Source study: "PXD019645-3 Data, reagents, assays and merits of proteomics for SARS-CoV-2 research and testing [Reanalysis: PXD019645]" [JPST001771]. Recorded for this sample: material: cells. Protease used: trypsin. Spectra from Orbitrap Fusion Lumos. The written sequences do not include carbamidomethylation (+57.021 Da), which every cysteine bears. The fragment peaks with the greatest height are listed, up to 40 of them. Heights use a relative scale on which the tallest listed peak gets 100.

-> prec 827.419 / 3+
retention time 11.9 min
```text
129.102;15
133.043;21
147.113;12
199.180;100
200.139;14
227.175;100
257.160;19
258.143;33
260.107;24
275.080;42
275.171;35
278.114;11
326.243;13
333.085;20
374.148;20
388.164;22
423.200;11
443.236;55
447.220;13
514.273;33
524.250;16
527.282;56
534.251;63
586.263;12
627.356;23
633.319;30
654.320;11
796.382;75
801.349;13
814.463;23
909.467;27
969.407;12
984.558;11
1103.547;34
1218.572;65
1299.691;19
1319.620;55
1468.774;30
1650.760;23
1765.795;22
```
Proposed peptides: {"YNISDHAIQELNQTVNIPGPEK": "60%"}
Observed mass: 2479.235 Da
Fragment annotation: 129.102 y(1)-H2O, 147.113 y(1), 258.143 y(2)-H2O, 278.114 b(2), 527.282 y(5), 586.263 b(10)++, 801.349 b(7)